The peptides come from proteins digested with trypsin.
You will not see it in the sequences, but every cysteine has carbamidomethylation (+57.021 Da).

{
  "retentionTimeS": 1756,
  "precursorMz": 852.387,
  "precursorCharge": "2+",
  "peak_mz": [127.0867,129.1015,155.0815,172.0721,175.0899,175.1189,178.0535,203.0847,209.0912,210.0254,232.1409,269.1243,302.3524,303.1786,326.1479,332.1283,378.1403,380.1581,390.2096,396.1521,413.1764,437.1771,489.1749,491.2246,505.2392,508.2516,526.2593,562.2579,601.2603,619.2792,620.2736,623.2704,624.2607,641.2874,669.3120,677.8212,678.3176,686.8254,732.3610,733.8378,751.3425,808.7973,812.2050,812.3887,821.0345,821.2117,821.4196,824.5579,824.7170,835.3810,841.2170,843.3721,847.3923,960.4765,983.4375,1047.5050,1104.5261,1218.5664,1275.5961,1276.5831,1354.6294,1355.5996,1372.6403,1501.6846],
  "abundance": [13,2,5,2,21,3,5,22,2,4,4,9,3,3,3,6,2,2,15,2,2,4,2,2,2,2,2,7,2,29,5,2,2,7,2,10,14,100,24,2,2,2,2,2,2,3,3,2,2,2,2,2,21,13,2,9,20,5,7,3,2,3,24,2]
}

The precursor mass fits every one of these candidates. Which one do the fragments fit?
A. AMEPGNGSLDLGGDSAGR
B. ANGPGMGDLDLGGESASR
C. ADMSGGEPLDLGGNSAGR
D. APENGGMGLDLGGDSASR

A

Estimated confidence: 99%
Labelled peaks: internal-PG-CO at 127.0867 | internal-PG at 155.0815 | internal-GN at 172.0721 | a_2 at 175.0899 | y_1 at 175.1189 | b_2 at 203.0847 | y_2 at 232.1409 | internal-PGN at 269.1243 | y_3 at 303.1786 | internal-PGNG at 326.1479 | b_3 at 332.1283 | y_4 at 390.2096 | internal-PGNGS at 413.1764 | y_5 at 505.2392 | internal-PGNGSL at 526.2593 | y_6 at 562.2579 | y_7-H2O at 601.2603 | y_7 at 619.2792 | y_15-H2O++ at 677.8212 | y_15-NH3++ at 678.3176 | y_15++ at 686.8254 | y_8 at 732.3610 | y_16++ at 751.3425 | p-H2O++ at 843.3721 | y_9 at 847.3923 | y_10 at 960.4765 | y_11 at 1047.5050 | y_12 at 1104.5261 | y_13 at 1218.5664 | y_14 at 1275.5961 | y_15-H2O at 1354.6294 | y_15-NH3 at 1355.5996 | y_15 at 1372.6403 | y_16 at 1501.6846